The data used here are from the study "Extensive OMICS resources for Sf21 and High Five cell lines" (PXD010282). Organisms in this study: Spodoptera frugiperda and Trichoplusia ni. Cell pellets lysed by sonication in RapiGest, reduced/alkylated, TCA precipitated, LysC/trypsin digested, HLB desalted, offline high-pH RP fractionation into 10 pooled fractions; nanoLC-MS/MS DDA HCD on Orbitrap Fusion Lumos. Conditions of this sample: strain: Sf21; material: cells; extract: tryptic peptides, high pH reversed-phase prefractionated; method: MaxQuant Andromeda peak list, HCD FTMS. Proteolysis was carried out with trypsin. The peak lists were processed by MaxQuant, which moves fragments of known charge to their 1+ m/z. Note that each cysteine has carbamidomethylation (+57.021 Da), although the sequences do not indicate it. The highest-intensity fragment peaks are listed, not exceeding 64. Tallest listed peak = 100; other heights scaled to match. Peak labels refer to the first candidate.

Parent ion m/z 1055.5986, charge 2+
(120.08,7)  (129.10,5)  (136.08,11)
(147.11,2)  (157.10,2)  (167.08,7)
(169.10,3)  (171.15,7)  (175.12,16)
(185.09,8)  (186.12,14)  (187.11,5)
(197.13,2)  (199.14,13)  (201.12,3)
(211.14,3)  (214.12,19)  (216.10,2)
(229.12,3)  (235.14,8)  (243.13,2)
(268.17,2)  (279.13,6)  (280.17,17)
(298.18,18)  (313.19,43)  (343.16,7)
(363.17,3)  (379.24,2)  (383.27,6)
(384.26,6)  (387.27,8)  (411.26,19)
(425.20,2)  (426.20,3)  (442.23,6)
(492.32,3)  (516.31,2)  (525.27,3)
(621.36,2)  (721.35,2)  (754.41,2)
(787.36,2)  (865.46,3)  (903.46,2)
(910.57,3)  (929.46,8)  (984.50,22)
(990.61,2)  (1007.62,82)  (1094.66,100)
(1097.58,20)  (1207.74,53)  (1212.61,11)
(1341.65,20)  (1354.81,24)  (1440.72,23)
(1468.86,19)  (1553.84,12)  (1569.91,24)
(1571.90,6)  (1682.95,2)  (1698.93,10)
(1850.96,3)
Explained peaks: y1 = 175.12, y3 = 387.27, y4 = 516.31, y8 = 910.57, y9 = 1007.62, y10 = 1094.66, y11 = 1207.74, y12 = 1354.81, y13 = 1468.86, y14 = 1569.91, y15 = 1698.93, b2 = 199.14, b3 = 313.19, b8 = 903.46, a2 = 171.15, internal-SP-CO = 157.10, internal-SP-H2O = 167.08, internal-PA = 169.10, internal-SP = 185.09, internal-VN-CO = 186.12, internal-IS = 201.12, internal-VN = 214.12, internal-TN = 216.10, internal-VE = 229.12, internal-LE = 243.13, internal-ISP-H2O = 280.17, internal-ISP = 298.18, internal-NVE = 343.16, internal-TNF = 363.17, internal-PPAL = 379.24, internal-VNVE = 442.23, internal-PPALL = 492.32, internal-PPALLE = 621.36, immonium F = 120.08
Putative peptide: VVNVETNFISPPALLELVR, 99%
PTMs: none
Calculated monoisotopic mass: 2109.1834 Da
Error: -0.4 ppm
Cleavages seen: 13 of 18
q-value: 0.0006
Order not fixed by the main ion series: P12-L15, L17-V18